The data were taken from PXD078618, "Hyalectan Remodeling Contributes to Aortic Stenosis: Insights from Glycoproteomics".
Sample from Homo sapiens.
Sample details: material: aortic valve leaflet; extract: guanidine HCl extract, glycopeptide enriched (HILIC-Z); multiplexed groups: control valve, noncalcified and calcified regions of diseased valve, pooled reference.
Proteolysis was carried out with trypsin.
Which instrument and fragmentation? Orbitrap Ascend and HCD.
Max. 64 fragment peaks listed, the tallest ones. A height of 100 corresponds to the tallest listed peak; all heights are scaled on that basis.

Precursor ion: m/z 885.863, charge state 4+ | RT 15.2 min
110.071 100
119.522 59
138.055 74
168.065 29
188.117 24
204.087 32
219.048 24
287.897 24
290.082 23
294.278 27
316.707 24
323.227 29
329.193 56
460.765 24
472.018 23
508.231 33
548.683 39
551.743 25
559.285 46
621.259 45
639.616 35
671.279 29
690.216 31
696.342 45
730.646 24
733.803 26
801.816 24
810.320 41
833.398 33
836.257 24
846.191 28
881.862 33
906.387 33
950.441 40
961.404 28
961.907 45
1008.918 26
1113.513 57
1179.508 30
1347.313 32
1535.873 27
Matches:
#1 (tmtpro)-C(cam)SC(cam)HGHSEAC(cam)EPETGAC(cam)QGC(cam)QHHTEGPR (strong, 90%)
Modifications: a TMTpro tag on the N-terminus, carbamidomethylation on C1, carbamidomethylation on C3, carbamidomethylation on C10, carbamidomethylation on C17 and carbamidomethylation on C20; Monoisotopic mass: 3539.4203 Da; Intensity explained: 34%; Protein: Basement membrane-specific heparan sulfate proteoglycan core protein (HSPG2, P98160); Measured neutral mass: 3539.423 Da
Peaks accounted for:
- 110.071: imm. H
- 329.193: y3
- 559.285: y5
- 621.259: b8-H2O++
- 696.342: y6
- 733.803: y12++
- 810.320: b11++
- 833.398: y7
- 906.387: b5
- 961.404: y17++
- 961.907: y17++ 13C